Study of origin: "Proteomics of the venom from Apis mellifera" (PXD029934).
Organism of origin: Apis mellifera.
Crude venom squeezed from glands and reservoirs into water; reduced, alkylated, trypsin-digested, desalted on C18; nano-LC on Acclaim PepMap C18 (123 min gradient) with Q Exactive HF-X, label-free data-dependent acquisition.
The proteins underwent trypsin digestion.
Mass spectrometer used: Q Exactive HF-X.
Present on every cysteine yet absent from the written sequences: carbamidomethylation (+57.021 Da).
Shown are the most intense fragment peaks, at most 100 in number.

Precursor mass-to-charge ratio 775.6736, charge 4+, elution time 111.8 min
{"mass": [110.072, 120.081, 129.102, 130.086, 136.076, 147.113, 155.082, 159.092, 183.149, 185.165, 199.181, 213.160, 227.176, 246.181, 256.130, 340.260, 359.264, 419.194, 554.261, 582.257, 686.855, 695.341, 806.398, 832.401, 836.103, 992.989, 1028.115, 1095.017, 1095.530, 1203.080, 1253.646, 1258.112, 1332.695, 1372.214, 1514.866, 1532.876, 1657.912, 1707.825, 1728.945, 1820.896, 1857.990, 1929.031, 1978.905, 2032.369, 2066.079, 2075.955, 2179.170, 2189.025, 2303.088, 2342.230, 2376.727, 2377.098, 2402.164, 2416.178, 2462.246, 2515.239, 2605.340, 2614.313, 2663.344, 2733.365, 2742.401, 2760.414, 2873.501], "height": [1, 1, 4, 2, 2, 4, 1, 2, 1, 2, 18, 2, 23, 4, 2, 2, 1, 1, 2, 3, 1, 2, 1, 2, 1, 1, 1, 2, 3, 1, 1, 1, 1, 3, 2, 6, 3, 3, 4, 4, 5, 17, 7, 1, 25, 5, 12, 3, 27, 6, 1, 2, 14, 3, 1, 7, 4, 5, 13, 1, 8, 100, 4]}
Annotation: 147.113 [y1]; 246.181 [y2]; 359.264 [y3]; 1657.912 [y14]; 1728.945 [y15]; 1857.990 [y16]; 1929.031 [y17]; 2066.079 [y18]; 2179.170 [y19]; 2342.230 [y20]; 2663.344 [y23]; 2760.414 [y24]; 2873.501 [y25]; 227.176 [b2]; 340.260 [b3]; 129.102 [y1-18]; 130.086 [y1-17]; 2742.401 [y24-18]; 199.181 [a2]; 155.082 [internal PG]; 185.165 [internal VI-28]; 213.160 [internal VI]; 256.130 [internal PGT]; 419.194 [internal PGTY]; 582.257 [internal PGTYY]; 695.341 [internal PGTYYI]; 110.072 [H immonium]; 136.076 [Y immonium]; 159.092 [W immonium]
Top candidate: LLLPGTYYIHAEAWGYRPSEPINVIVK [high]
Molecular formula: C148H223N35O38
Calculated mass: 3098.6593 Da
Precursor error: +1.9 ppm
Cleavages seen: 13 of 26
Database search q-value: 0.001
Protein match: Carboxypeptidase D isoform X1 (LOC724816, A0A7M7L386)
Location: 380-406
Observed mass: 3098.665 Da
Residues the ladder does not order: G5-Y7, W14-V24